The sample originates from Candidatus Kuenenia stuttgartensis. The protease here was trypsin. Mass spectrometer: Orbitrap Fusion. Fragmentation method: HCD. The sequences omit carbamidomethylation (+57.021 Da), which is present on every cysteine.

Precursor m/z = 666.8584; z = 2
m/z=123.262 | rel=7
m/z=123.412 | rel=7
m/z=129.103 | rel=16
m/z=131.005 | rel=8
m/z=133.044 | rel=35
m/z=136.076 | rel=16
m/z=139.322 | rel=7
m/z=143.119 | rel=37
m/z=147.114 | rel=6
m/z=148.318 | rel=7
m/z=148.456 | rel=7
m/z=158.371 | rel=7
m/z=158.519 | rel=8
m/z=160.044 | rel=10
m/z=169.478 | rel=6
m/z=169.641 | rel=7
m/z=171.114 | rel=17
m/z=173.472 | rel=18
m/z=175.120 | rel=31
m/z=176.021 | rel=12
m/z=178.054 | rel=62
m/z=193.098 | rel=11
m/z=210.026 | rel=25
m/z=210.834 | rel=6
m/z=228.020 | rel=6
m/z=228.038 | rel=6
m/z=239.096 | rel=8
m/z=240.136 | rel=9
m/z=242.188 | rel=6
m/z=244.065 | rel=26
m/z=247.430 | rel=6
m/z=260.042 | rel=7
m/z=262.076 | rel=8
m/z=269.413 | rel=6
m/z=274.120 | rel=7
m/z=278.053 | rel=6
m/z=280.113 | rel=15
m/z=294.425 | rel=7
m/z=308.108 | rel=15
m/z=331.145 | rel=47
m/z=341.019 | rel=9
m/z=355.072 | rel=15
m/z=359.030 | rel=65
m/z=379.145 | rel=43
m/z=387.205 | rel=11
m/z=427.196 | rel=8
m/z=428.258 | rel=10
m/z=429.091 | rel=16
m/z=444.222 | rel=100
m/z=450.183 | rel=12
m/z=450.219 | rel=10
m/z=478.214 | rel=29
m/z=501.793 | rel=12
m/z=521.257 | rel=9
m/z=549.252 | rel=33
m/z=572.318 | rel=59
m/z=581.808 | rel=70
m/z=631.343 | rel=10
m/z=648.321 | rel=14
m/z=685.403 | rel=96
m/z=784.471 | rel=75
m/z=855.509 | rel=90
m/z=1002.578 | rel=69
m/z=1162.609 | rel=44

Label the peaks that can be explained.
133.044 = imm(C(cam)), 143.119 = a2, 171.114 = b2, 175.120 = y1, 242.188 = int. LK, 280.113 = int. CF-CO, 308.108 = int. CF, 331.145 = b3, 379.145 = int. CFA, 427.196 = y4-NH3, 428.258 = y8^2, 444.222 = y4, 450.219 = a4, 478.214 = b4, 501.793 = y9^2, 521.257 = a5, 549.252 = b5, 572.318 = y5, 581.808 = y10^2, 631.343 = y11^2, 648.321 = b6, 685.403 = y6, 784.471 = y7, 855.509 = y8, 1002.578 = y9, 1162.609 = y10

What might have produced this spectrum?
1. AVCFAVLKPGDR | 0.99

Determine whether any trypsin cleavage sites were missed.
There are none.

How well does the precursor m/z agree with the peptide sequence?
The m/z calculates to 666.8583, so the error is +0.2 ppm.